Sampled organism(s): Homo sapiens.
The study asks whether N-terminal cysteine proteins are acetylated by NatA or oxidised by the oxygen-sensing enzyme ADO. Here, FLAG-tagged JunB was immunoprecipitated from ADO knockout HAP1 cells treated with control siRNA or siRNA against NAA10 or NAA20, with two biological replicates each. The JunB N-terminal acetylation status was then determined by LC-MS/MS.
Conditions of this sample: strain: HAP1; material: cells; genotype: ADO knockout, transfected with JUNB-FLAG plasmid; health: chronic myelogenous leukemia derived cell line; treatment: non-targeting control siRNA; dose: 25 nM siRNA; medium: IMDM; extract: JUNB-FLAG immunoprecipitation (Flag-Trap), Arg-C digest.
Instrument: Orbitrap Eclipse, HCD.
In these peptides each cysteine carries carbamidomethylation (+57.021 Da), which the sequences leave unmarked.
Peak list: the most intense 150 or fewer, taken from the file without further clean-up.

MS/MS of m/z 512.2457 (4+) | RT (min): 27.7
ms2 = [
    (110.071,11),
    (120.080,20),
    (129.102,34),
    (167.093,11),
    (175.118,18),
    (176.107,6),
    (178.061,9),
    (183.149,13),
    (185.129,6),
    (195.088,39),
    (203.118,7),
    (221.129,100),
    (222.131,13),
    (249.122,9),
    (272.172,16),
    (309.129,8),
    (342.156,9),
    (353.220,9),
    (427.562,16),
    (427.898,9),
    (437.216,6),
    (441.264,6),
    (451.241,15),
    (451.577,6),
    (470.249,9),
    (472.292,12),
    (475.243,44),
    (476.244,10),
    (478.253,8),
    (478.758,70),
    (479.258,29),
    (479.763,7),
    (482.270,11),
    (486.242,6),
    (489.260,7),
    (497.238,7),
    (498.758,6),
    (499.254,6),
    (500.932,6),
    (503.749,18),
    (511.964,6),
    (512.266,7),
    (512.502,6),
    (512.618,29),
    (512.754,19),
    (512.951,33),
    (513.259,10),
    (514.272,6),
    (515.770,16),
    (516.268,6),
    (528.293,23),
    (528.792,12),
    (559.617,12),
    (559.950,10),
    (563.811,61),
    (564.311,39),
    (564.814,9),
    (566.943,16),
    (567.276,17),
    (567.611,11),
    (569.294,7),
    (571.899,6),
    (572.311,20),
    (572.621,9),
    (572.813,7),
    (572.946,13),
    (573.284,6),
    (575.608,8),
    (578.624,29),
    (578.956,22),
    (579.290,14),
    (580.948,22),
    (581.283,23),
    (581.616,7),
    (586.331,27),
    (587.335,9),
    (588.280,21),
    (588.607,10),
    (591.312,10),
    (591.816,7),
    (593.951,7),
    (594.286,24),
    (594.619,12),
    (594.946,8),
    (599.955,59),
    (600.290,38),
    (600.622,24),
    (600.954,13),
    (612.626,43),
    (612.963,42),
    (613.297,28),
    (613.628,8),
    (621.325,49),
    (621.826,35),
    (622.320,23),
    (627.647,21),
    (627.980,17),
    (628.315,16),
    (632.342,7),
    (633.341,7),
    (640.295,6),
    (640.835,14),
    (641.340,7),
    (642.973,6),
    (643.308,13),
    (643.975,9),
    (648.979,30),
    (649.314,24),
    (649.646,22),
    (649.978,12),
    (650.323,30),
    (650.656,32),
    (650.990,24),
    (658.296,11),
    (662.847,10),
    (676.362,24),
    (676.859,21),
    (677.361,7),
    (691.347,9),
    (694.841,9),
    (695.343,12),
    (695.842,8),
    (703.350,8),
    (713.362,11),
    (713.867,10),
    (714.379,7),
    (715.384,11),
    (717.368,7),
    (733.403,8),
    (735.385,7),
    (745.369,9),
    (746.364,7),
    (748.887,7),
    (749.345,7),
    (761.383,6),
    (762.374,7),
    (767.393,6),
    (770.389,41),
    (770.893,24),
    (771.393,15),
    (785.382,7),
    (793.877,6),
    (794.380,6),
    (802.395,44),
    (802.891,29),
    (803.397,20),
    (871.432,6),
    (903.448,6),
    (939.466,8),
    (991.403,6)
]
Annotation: y1 at 175.118, y3 at 475.243, y5 at 703.350, y7^2 at 478.758, y8^2 at 528.293, y9^2 at 563.811, y10^2 at 621.325, y11^2 at 694.841, y12^2 at 745.369, y13^2 at 802.395, y14^3 at 580.948, y15^3 at 599.955, y16^3 at 648.979, b2 at 249.122, b6 at 658.296, b9 at 991.403, b13^3 at 486.242, y7-17^2 at 470.249, y11-64^2 at 662.847, y13-64^2 at 770.389, y13-17^2 at 793.877, b6-18 at 640.295, a2 at 221.129, GH-28 internal at 167.093, GH internal at 195.088, GHN internal at 309.129, FGH internal at 342.156, PRID internal at 482.270, H immonium at 110.071, F immonium at 120.080, a2 isotope at 222.131, y3 isotope at 476.244, y7^2 isotope at 479.258, y7^2 2nd isotope at 479.763, y8^2 isotope at 528.792, y9^2 isotope at 564.311, y9^2 2nd isotope at 564.814, y14^3 isotope at 581.283, y14^3 2nd isotope at 581.616, y15^3 isotope at 600.290, y15^3 2nd isotope at 600.622, y15^3 3rd isotope at 600.954, y10^2 isotope at 621.826, y16^3 isotope at 649.314, y16^3 2nd isotope at 649.646, y16^3 3rd isotope at 649.978, y11^2 isotope at 695.343, y11^2 2nd isotope at 695.842, y13-64^2 isotope at 770.893, y13-64^2 2nd isotope at 771.393, y13-17^2 isotope at 794.380, y13^2 isotope at 802.891, y13^2 2nd isotope at 803.397
Best match: TFGHNTM(ox)DAVPRIDHYR
Estimated confidence: confident
Mods: oxidation on M7 | Elemental formula: C88H132N28O27S | Monoisotopic mass: 2044.9537 Da | Precursor mass error: -0.0 ppm | Intensity explained: 49% | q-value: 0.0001 | Source protein: Solute carrier family 12 member 2 (SLC12A2, P55011) | Position in protein: 212-228 | Precursor neutral mass: 2044.954 Da